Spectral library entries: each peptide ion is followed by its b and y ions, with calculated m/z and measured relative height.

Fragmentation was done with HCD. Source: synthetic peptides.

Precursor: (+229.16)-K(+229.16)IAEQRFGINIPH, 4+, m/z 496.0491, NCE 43
156.0768 (100) y1
253.1295 (42) y2
294.2177 (18) b1²⁺
350.7597 (12) b2²⁺
386.2783 (19) b3²⁺
395.5887 (11) b6³⁺
444.6115 (4) b7³⁺
450.7996 (25) b4²⁺
463.6187 (28) b8³⁺
501.3134 (23) b9³⁺
514.8289 (12) b5²⁺
539.3276 (86) b10³⁺
577.0223 (2) b11³⁺
587.4281 (6) b1
592.8794 (4) b6²⁺
666.4136 (2) b7²⁺
694.9244 (14) b8²⁺
700.5121 (2) b2
751.4664 (8) b9²⁺
771.5493 (2) b3
808.4879 (24) b10²⁺
900.5919 (4) b4

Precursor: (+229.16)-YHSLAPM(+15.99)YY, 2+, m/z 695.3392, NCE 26
345.1445 (7) y2
365.7079 (2) b4²⁺
393.2336 (2) b1
401.2265 (12) b5²⁺
449.7528 (8) b6²⁺
492.1799 (3) y3
523.2706 (35) b7²⁺
530.2924 (6) b2
589.2327 (41) y4
604.8022 (8) b8²⁺
617.3245 (9) b3
660.2698 (5) y5
730.4086 (27) b4
801.4457 (100) b5
1045.5338 (6) b7

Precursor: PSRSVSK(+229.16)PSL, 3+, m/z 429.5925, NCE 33
132.1019 (4) y1
185.0921 (10) b2
219.1339 (6) y2
264.1505 (1) b5²⁺
307.6665 (3) b6²⁺
316.1867 (17) y3
341.1932 (1) b3
430.2762 (7) y6²⁺
486.2954 (100) b7²⁺
527.2936 (2) b5
551.8427 (1) y8²⁺
578.3378 (9) b9²⁺
595.3588 (13) y9²⁺
614.3256 (2) b6
673.4446 (2) y4
760.4766 (1) y5

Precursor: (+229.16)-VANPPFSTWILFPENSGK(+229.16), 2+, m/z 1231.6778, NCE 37
329.2386 (42) b1
376.2757 (10) y1
400.2757 (47) b2
433.2972 (15) y2
514.3187 (97) b3
520.3292 (14) y3
611.3714 (16) b4
617.3557 (3) y9²⁺
634.3721 (19) y4
763.4147 (3) y5
855.4926 (6) b6
860.4675 (100) y6
942.5247 (14) b7
975.0222 (9) y15²⁺
1007.5359 (31) y7
1043.5723 (7) b8
1120.6200 (20) y8
1229.6516 (5) b9
1233.7041 (8) y9
1342.7357 (6) b10
1419.7833 (4) y10
1455.8197 (3) b11
1520.8311 (2) y11
1602.8882 (2) b12
1607.8630 (1) y12

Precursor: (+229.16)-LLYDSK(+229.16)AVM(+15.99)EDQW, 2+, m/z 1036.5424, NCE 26
333.1557 (4) y2
343.2543 (28) b1
456.3383 (24) b2
589.8629 (6) b6²⁺
619.4017 (11) b3
625.3815 (10) b7²⁺
674.9156 (27) b8²⁺
724.2607 (5) y5
734.4286 (71) b4
748.4333 (18) b9²⁺
812.9547 (16) b10²⁺
821.4606 (6) b5
870.4681 (100) b11²⁺
934.4974 (77) b12²⁺
1178.7185 (6) b6
1338.6561 (20) y9
1348.8241 (6) b8
1453.6831 (3) y10

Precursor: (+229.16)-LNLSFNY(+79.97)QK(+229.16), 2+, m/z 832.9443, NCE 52
343.2543 (89) b1
376.2757 (28) y1
457.2972 (100) b2
504.3343 (9) y2
570.3813 (21) b3
657.4133 (17) b4
804.4817 (3) b5
918.5247 (3) b6

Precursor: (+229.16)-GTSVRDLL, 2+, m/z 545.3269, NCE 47
132.1019 (13) y1
245.1860 (5) y2
287.1917 (14) b1
365.7241 (21) b5²⁺
388.2393 (25) b2
402.2347 (6) y7²⁺
423.2375 (33) b6²⁺
475.2714 (100) b3
479.7796 (3) b7²⁺
516.3140 (6) y4
574.3398 (34) b4
615.3824 (5) y5
702.4145 (5) y6

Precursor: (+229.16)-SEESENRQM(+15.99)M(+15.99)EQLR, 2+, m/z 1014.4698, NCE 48
175.1190 (100) y1
288.2030 (15) y2
317.2022 (31) b1
416.2616 (36) y3
446.2448 (44) b2
531.2567 (15) b7²⁺
545.3042 (18) y4
575.2874 (46) b3
595.2859 (5) b8²⁺
662.3195 (26) b4
791.3621 (36) b5
905.4050 (26) b6
1061.5061 (14) b7

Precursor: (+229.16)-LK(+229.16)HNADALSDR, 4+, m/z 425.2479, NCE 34
175.1190 (33) y1
245.6346 (1) y4²⁺
279.8619 (15) b3³⁺
290.1459 (4) y2
317.8762 (62) b4³⁺
341.5552 (19) b5³⁺
343.2543 (3) b1
350.7597 (36) b2²⁺
377.1779 (56) y3
379.8976 (69) b6³⁺
403.5766 (9) b7³⁺
419.2892 (100) b3²⁺
476.3106 (23) b4²⁺
490.2620 (33) y4
511.8292 (4) b5²⁺
561.2991 (33) y5
569.3427 (41) b6²⁺
604.8612 (14) b7²⁺
676.3260 (35) y6
747.3632 (6) y7
861.4061 (1) y8

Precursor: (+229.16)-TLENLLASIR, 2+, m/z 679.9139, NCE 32
175.1190 (100) y1
288.2030 (9) y2
331.2179 (55) b1
375.2350 (12) y3
444.3019 (26) b2
446.2722 (15) y4
559.3562 (16) y5
573.3445 (44) b3
672.4403 (16) y6
687.3875 (44) b4
786.4832 (53) y7
800.4716 (86) b5
913.5556 (53) b6
915.5258 (40) y8
984.5927 (57) b7
1028.6099 (62) y9
1071.6248 (47) b8
1184.7089 (20) b9

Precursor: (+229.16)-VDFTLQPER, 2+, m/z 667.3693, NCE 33
175.1190 (100) y1
329.2386 (41) b1
401.2143 (30) y3
444.2656 (98) b2
529.2729 (8) y4
591.3340 (17) b3
642.3569 (8) y5
692.3817 (36) b4
743.4046 (11) y6
805.4657 (32) b5
890.4730 (62) y7
933.5243 (63) b6
1005.5000 (30) y8
1159.6196 (15) b8

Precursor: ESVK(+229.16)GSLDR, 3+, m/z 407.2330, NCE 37
175.1190 (100) y1
217.0819 (8) b2
290.1459 (21) y2
403.2299 (22) y3
452.7743 (66) y6²⁺
490.2620 (18) y4
502.3085 (26) y7²⁺
545.8245 (8) y8²⁺
547.2834 (84) y5
730.4297 (13) b5

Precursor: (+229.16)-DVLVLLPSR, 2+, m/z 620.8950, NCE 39
175.1190 (85) y1
262.1510 (4) y2
345.1971 (100) b1
359.2037 (52) y3
444.2656 (47) b2
472.2878 (17) y4
557.3496 (61) b3
585.3719 (21) y5
656.4180 (81) b4
684.4403 (18) y6
769.5021 (64) b5
797.5244 (19) y7
882.5862 (23) b6
896.5928 (26) y8
1066.6710 (3) b8

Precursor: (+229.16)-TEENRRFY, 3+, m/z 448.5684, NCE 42
182.0812 (20) y1
329.1496 (7) y2
331.2179 (79) b1
378.2010 (15) y5²⁺
430.2272 (17) b5²⁺
442.7223 (4) y6²⁺
460.2605 (100) b2
485.2507 (12) y3
507.2436 (2) y7²⁺
508.2777 (1) b6²⁺
589.3031 (31) b3
703.3460 (8) b4
859.4471 (3) b5